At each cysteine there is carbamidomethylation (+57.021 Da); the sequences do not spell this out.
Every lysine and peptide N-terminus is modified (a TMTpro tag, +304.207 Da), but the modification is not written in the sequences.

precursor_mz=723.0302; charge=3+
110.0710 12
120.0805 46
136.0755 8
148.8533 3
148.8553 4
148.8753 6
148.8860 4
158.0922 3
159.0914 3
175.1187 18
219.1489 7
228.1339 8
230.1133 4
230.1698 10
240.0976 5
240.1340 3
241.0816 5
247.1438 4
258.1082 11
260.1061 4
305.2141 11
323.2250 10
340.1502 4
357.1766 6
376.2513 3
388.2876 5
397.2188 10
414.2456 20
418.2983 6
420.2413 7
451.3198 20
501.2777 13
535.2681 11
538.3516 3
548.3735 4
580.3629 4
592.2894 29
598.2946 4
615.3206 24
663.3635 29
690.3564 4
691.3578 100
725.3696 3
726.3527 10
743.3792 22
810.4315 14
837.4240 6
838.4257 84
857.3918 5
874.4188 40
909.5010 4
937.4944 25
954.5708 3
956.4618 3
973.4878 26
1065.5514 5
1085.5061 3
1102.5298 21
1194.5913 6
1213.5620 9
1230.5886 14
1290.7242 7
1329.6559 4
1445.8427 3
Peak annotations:
175.1187,y1
414.2456,y4
501.2777,y5
615.3206,y6
743.3792,y7
874.4188,y8
973.4878,y9
1102.5298,y10
1230.5886,y11
1329.6559,y12
420.2413,b1
535.2681,b2
592.2894,b3
691.3578,b4
838.4257,b5
937.4944,b6
1065.5514,b7
1194.5913,b8
158.0922,y1-NH3
397.2188,y4-NH3
598.2946,y6-NH3
725.3696,y7-H2O
726.3527,y7-NH3
857.3918,y8-NH3
956.4618,y9-NH3
1085.5061,y10-NH3
1213.5620,y11-NH3
663.3635,a4
810.4315,a5
909.5010,a6
219.1489,int(VF-CO)
228.1339,int(VQ)
230.1133,int(QE-CO)
240.0976,int(QE-H2O)
240.1340,int(PAA)
247.1438,int(VF)
258.1082,int(QE)
260.1061,int(MQ)
357.1766,int(VQE)
120.0805,imm(F)
305.2141,tag ion
Peptide matches:
- DDGVFVQEVMQNSPAAR	99%
PTMs: only the fixed ones
Calculated monoisotopic mass: 2166.0700 Da
Intensity explained: 83%
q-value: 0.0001
Protein: AHNAK nucleoprotein (Ahnak, E9Q616)
Location: 30-46
Species: Mus musculus
Precursor neutral mass: 2166.069 Da
Order not shown by the fragments: P14-A16

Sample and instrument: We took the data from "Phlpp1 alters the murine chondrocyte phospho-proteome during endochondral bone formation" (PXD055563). Source species: Mus musculus. Conditions of this sample: material: chondrocytes; extract: total protein (unenriched); fraction: 07. Enzymatic digestion was performed using trypsin. MS used: Orbitrap Fusion Lumos.